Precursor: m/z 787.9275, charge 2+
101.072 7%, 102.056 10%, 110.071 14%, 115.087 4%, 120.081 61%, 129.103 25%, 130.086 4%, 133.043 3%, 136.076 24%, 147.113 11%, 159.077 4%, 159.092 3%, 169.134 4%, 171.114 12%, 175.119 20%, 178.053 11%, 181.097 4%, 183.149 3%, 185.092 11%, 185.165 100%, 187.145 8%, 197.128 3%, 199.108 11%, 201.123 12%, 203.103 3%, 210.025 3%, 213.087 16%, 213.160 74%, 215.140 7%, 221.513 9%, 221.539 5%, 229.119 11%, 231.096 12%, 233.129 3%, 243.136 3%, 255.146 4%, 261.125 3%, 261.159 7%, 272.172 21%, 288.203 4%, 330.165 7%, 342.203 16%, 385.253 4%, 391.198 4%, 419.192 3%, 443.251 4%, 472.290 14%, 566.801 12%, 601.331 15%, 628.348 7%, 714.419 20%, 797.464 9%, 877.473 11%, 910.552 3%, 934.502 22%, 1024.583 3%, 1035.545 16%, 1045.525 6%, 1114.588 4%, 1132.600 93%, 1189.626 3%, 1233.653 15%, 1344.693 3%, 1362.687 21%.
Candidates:
1) LVETPTGYIESLPR | very high, 99%
Modifications: none | Molecular formula: C71H115N17O23 | Theoretical neutral mass: 1573.8352 Da | From protein: Nucleosome assembly protein 1-like 1 (NAP1L1, P55209) | Position in protein: 59-72 | Species: Homo sapiens | Residues the ladder does not order: L1-V2
Peak labels:
101.072 7% "unassigned", 102.056 10% "imm. E", 110.071 14% "unassigned", 115.087 4% "unassigned", 120.081 61% "unassigned", 129.103 25% "unassigned", 130.086 4% "unassigned", 133.043 3% "unassigned", 136.076 24% "imm. Y", 147.113 11% "unassigned", 159.077 4% "int(TG)", 159.092 3% "unassigned", 169.134 4% "unassigned", 171.114 12% "int(TP-CO)", 175.119 20% "y1", 178.053 11% "unassigned", 181.097 4% "int(TP-H2O)", 183.149 3% "unassigned", 185.092 11% "unassigned", 185.165 100% "a2", 187.145 8% "unassigned", 197.128 3% "unassigned", 199.108 11% "int(TP)", 201.123 12% "int(SL)", 203.103 3% "int(ET-CO)", 210.025 3% "unassigned", 213.087 16% "int(ET-H2O)", 213.160 74% "b2", 215.140 7% "int(IE-CO)", 221.513 9% "unassigned", 221.539 5% "unassigned", 229.119 11% "int(VE)", 231.096 12% "int(ET)", 233.129 3% "unassigned", 243.136 3% "int(IE)", 255.146 4% "y2-NH3", 261.125 3% "unassigned", 261.159 7% "unassigned", 272.172 21% "y2", 288.203 4% "unassigned", 330.165 7% "int(VET)", 342.203 16% "b3", 385.253 4% "y3", 391.198 4% "unassigned", 419.192 3% "int(PTGY)", 443.251 4% "b4", 472.290 14% "y4", 566.801 12% "y10 2+", 601.331 15% "y5", 628.348 7% "unassigned", 714.419 20% "y6", 797.464 9% "unassigned", 877.473 11% "y7", 910.552 3% "unassigned", 934.502 22% "y8", 1024.583 3% "unassigned", 1035.545 16% "y9", 1045.525 6% "unassigned", 1114.588 4% "y10-H2O", 1132.600 93% "y10", 1189.626 3% "unassigned", 1233.653 15% "y11", 1344.693 3% "y12-H2O", 1362.687 21% "y12".

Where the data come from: Origin (species): Homo sapiens. Recorded for this sample: material: colon tissue; method: LC-MS/MS, Q Exactive HF. Fragmentation | HCD.